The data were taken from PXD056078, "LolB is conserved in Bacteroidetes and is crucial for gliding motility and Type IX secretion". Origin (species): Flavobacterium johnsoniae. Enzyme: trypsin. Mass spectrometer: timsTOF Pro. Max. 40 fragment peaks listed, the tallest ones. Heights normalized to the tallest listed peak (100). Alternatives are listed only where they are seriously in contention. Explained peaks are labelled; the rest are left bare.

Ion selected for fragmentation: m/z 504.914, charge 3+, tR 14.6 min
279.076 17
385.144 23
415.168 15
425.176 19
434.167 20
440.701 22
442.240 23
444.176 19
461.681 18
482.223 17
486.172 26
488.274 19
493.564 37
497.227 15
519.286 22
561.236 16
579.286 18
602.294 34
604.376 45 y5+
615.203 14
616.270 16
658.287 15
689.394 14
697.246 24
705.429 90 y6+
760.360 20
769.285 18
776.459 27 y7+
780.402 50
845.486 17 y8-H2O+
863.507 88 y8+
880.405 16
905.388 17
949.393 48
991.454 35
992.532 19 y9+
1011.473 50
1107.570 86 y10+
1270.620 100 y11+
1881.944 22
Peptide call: NQYDESATTSIKR, firm
Modified residues: none | Bond coverage: 7 of 12 | Precursor neutral mass: 1511.720 Da | Residues the ladder does not order: N1-Q2, T9-R13